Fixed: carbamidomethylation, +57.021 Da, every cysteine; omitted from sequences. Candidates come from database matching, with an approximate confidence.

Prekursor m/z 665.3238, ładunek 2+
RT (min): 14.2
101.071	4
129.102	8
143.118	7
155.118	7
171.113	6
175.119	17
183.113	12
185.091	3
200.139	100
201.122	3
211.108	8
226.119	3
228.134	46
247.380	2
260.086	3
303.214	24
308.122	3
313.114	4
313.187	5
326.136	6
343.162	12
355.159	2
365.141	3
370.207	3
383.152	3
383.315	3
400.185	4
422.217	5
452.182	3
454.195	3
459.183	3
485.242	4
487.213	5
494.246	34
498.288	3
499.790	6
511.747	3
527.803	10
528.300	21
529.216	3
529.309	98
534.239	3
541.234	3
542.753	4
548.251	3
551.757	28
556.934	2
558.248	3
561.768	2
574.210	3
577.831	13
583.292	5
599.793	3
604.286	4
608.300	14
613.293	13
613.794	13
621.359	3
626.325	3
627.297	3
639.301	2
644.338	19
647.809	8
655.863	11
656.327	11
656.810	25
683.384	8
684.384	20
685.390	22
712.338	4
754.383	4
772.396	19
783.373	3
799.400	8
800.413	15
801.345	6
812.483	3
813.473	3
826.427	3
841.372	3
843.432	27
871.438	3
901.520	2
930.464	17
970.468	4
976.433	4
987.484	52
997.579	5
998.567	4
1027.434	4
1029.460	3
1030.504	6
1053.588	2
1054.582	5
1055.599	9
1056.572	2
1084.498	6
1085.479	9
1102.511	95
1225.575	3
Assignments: {"y1+ +R": 175.119, "y2+ +K": 303.214, "y4+ +PE": 529.309, "y5+ +D": 644.338, "y6+ +Q": 772.396, "y7+ +A": 843.432, "y7++": 422.217, "y8+ +S": 930.464, "y9+ +G": 987.484, "y9++": 494.246, "y10+ +D": 1102.511, "y10++": 551.757, "y11++ +L": 608.300, "b2+ +NL": 228.134, "b3+ +D": 343.162, "b4+ +G": 400.185, "b5+ +S": 487.213, "b6+ +A": 558.248, "b8+ +QD": 801.345, "b10+ +PE": 1027.434, "y5-H2O+": 626.325, "y6-H2O+": 754.383, "y9-NH3+": 970.468, "y9-H2O++": 485.242, "y10-H2O+": 1084.498, "y10-NH3+": 1085.479, "y10-H2O++": 542.753, "y11-NH3++": 599.793, "b2-NH3+": 211.108, "b3-NH3+": 326.136, "b4-NH3+": 383.152, "a2+": 200.139, "prec-NH3++": 656.810, "int. DGS": 260.086, "immonium Q": 101.071}
Ranking:
1. NLDGSAQDPEKR 99%
Molecular formula: C53H88N18O22; Calculated mass: 1328.6321 Da; Share of listed intensity explained: 66%

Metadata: Experimental condition: run type: standard. Fragmentation used: HCD. These are synthetic peptides, not a digest.